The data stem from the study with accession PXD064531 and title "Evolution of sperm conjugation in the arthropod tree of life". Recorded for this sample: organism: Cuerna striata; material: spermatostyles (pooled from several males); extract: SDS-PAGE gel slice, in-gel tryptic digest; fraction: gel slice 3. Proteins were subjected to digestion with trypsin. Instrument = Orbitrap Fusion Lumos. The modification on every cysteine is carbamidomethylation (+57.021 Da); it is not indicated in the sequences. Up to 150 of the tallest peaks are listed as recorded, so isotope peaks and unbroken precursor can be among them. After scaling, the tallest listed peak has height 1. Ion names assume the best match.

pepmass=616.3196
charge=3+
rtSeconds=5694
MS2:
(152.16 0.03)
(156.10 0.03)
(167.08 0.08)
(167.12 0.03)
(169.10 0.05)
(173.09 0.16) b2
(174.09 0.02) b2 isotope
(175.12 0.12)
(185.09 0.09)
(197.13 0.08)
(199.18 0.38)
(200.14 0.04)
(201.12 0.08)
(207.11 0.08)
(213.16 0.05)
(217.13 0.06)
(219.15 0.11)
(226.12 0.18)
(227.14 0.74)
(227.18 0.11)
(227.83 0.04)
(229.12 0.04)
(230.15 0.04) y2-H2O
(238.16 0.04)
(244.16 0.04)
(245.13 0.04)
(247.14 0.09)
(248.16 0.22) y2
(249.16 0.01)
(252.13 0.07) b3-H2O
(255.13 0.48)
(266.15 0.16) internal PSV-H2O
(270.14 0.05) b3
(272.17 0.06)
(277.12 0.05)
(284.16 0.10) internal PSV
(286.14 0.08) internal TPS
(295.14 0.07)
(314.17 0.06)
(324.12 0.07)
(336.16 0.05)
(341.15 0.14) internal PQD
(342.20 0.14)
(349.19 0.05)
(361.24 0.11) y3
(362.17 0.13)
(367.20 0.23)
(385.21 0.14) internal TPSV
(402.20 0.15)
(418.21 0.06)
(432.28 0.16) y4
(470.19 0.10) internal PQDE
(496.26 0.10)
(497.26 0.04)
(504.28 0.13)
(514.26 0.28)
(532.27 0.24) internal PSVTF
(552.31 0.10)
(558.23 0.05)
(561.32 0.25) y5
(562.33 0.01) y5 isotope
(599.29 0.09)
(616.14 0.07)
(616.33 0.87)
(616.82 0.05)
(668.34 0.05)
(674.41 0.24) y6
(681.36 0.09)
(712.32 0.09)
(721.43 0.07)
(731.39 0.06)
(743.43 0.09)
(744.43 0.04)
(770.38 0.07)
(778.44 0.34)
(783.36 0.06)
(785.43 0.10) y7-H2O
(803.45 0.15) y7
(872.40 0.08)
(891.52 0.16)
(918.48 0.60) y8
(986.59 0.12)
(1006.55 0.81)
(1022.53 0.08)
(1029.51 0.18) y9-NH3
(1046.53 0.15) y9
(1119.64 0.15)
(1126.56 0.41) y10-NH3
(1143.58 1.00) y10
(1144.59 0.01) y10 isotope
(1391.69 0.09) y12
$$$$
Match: ATPSVTFPQDELEALTK
Confidence: 0.99
Modified residues: none
Chemical formula: C82H131N19O29
Further peaks fit a co-eluting peptide: IIDIGFNVLTK, 2+, precursor 616.87. Ions: 227.18 [b2]; 342.20 [b3]; 778.44 [y7]; 891.52 [y8]; 1006.55 [y9]; 1119.64 [y10]